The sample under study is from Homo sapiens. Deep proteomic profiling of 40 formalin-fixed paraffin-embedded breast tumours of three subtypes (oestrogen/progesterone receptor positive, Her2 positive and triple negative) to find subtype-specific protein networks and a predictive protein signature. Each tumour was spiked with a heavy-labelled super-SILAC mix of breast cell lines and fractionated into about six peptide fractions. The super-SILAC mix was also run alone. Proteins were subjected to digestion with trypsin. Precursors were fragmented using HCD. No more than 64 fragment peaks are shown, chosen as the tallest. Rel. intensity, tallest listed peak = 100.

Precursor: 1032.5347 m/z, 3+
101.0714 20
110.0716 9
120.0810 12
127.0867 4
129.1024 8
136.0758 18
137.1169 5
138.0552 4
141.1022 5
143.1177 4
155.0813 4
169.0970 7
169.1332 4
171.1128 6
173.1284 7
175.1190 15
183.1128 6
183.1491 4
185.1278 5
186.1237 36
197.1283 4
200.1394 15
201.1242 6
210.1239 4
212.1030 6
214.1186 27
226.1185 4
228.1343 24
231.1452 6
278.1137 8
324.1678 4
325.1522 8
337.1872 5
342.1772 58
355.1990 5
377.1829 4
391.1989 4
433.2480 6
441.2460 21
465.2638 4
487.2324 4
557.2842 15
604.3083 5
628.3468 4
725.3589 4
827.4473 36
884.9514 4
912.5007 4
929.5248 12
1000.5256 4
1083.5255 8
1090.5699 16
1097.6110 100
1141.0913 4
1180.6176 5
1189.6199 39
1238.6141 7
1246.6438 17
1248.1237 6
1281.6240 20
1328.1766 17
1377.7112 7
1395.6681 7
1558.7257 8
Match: NVQVYNPTPNSLDVRWDPAPGPVLQYR
Estimated confidence: 90%
Competing matches: -
Modified residues: none | Calculated monoisotopic mass: 3094.5625 Da | Mass error: +6.4 ppm | Intensity explained: 80% | Bonds covered: 11 of 26 | Observed mass: 3094.582 Da | Stretches of unproven order: N1-V2, P9-D13, V14-D17, P18-A19, P20-Y26
Annotation:
101.0714,Imm-Q
127.0867,internal PG-CO
136.0758,Imm-Y
141.1022,internal PA-CO
155.0813,internal PG
169.0970,internal PA
169.1332,internal PV-CO
173.1284,internal SL-CO
175.1190,y1
183.1128,internal SL-H2O
186.1237,a2
197.1283,internal PV
200.1394,internal VQ-CO
201.1242,internal SL
212.1030,internal NP
214.1186,b2
226.1185,internal APG
228.1343,internal VQ
278.1137,internal YN
324.1678,b3-H2O
325.1522,b3-NH3
342.1772,b3
377.1829,internal VYN
391.1989,internal QVY
441.2460,b4
465.2638,y8 2+
557.2842,internal DVRW
604.3083,b5
827.4473,y14 2+
912.5007,y8-NH3
929.5248,y8
1090.5699,y19 2+
1097.6110,y10
1141.0913,y20 2+
1180.6176,y21-H2O 2+
1189.6199,y21 2+
1246.6438,y22 2+
1328.1766,y23 2+
1377.7112,y24 2+